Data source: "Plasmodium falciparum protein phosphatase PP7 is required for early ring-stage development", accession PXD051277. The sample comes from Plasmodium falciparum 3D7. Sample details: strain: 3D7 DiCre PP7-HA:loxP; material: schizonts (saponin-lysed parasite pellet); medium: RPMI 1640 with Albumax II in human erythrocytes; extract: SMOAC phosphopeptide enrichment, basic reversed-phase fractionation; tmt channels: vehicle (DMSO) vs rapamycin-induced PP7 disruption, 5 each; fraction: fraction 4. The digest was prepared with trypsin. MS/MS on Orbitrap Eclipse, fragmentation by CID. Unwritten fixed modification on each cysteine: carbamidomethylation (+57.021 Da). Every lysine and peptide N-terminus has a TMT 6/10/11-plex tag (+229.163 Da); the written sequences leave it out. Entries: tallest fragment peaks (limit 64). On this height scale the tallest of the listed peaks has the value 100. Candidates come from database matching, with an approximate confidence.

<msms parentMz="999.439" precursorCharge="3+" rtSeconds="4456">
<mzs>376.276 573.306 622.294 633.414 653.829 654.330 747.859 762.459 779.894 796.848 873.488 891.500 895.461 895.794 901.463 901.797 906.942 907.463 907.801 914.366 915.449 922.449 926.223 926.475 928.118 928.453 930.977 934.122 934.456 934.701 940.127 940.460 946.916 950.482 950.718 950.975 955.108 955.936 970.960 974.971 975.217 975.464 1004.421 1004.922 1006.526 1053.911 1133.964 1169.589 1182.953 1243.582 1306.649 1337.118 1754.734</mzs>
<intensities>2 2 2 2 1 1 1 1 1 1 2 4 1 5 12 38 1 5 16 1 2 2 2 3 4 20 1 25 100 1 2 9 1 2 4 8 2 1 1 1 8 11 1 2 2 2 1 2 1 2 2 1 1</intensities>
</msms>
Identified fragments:
mz,ion
376.28,y1
573.31,b6-H3PO4²⁺
622.29,b6²⁺
633.41,y4
653.83,y9²⁺
654.33,y9²⁺ 13C
762.46,y5
796.85,b9-H3PO4²⁺
873.49,y6-H2O
891.50,y6
914.37,b10²⁺
946.92,b11-H3PO4²⁺
1004.42,b12-H3PO4²⁺
1004.92,b12-H3PO4²⁺ 13C
1006.53,y7
1169.59,y8
1243.58,b6
1306.65,y9
Plausible peptides:
1. S[+79.9663]MNEKDS[+79.9663]S[+79.9663]IHYDEEGTVK: 85%
Modified residues: phosphorylation on S1, phosphorylation on S7 and phosphorylation on S8
Elemental formula: C109[13C]12H196N26[15N]3O50P3S
Intensity explained: 10%
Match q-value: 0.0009
Protein: Uncharacterized protein (PF3D7_1237900, Q8I544)
Residues: 796-813
Species: Plasmodium falciparum
Measured neutral mass: 2995.295 Da
Residues the ladder does not order: S1-D6, S7-I9, G15-V17